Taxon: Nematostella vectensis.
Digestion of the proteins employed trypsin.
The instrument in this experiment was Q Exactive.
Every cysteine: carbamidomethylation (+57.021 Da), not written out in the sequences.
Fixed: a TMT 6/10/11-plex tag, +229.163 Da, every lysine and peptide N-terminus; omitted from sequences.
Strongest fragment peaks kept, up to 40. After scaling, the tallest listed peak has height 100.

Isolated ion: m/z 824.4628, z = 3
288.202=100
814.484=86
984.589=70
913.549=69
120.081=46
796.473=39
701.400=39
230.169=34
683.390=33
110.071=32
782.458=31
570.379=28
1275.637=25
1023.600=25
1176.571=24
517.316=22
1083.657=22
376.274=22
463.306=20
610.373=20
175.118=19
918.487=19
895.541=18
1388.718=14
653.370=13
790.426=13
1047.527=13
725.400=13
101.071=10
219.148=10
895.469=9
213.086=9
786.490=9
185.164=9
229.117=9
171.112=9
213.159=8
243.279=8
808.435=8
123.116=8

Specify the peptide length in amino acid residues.
21 residues long.

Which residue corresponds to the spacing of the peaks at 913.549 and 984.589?
Observed 71.040, residue mass 71.037, matched to alanine (A).

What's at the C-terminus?
Arginine, written R.

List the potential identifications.
SLSPSLVAVLVEEGAHHLDLR [very high]

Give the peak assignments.
* 288.202 = y2
* 814.484 = b6
* 984.589 = b8
* 913.549 = b7
* 796.473 = b6-18
* 701.400 = b5
* 230.169 = whole tag
* 683.390 = b5-18
* 110.071 = immonium H
* 1275.637 = y11
* 1176.571 = y10
* 517.316 = b3
* 1083.657 = b9
* 175.118 = y1
* 918.487 = y8
* 895.541 = b7-18
* 1388.718 = y12
* 653.370 = y5
* 790.426 = y6
* 1047.527 = y9
* 786.490 = a6
* 185.164 = internal-LV-28
* 229.117 = internal-VE
* 171.112 = internal-VA
* 213.159 = internal-LV

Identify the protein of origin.
Lysosomal Pro-X carboxypeptidase (NEMVEDRAFT_v1g120931, A7SJW1), residues 385 to 405.

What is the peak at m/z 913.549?
That peak, m/z 913.549, is b7: the first 7 residues (SLSPSLV), charge 1+.

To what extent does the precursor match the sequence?
The m/z should be 824.4655 in theory, so the error is -3.3 ppm.